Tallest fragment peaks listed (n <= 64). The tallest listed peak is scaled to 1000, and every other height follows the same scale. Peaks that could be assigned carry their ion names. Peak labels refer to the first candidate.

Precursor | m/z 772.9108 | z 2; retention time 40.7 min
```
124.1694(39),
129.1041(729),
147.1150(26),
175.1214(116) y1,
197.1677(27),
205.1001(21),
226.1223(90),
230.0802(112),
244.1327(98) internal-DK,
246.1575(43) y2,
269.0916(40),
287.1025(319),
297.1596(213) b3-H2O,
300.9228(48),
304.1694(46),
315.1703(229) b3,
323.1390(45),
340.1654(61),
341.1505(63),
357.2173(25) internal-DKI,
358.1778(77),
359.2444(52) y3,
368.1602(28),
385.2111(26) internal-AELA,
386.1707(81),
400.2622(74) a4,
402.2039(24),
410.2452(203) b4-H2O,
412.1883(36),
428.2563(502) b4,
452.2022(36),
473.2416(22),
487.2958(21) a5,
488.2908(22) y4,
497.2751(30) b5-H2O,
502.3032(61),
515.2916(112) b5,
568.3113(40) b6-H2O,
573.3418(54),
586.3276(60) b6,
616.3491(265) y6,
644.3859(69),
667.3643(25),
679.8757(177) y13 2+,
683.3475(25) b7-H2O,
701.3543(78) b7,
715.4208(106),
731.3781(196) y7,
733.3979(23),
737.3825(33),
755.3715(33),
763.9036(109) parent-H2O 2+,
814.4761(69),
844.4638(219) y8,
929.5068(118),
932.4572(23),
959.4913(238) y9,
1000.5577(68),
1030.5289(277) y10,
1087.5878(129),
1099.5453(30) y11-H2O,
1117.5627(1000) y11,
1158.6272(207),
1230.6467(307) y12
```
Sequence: ADKISADIDGAELAR (tentative) or ADKISADIDGAEIAR (tentative)
Neutral mass: 1543.807 Da

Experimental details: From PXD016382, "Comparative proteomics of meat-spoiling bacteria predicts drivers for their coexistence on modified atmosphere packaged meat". Protease: trypsin. Acquisition: HCD on Q Exactive HF-X.